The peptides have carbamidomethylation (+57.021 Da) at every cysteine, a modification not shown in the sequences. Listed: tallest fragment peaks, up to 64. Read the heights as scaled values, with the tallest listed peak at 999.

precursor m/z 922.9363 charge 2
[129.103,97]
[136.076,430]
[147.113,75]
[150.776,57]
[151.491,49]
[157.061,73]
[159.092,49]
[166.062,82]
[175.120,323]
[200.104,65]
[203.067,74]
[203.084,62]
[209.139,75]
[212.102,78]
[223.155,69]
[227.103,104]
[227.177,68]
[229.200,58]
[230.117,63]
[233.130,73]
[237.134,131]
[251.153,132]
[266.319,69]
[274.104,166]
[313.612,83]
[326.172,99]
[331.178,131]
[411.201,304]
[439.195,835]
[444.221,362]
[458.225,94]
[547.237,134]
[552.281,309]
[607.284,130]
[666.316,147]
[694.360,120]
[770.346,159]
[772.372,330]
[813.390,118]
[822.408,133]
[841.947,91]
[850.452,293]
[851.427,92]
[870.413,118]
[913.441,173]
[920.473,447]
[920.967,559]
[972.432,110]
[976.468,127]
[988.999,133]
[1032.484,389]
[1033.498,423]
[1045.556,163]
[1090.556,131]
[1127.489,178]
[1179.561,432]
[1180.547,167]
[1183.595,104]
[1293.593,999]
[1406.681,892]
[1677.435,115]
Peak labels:
| m/z | ion |
|---|---|
| 136.076 | Y immonium |
| 175.120 | y1 |
| 203.067 | b2 |
| 209.139 | VH-CO internal |
| 223.155 | HL-CO internal |
| 237.134 | VH internal |
| 251.153 | HL internal |
| 411.201 | a4 |
| 439.195 | b4 |
| 444.221 | y4 |
| 552.281 | b5 |
| 607.284 | y5 |
| 666.316 | b6 |
| 770.346 | y6 |
| 772.372 | y12++ |
| 813.390 | b7 |
| 870.413 | y14-H2O++ |
| 976.468 | b8 |
| 1032.484 | y8 |
| 1179.561 | y9 |
| 1293.593 | y10 |
| 1406.681 | y11 |
Interpretation: SDVHLNFYVYYGPDR (99%)
Modified residues: none; Intensity explained: 57%; Neutral mass: 1843.858 Da

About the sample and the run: Species: Homo sapiens. Enzymatic digestion was performed using trypsin. Fragmented using HCD.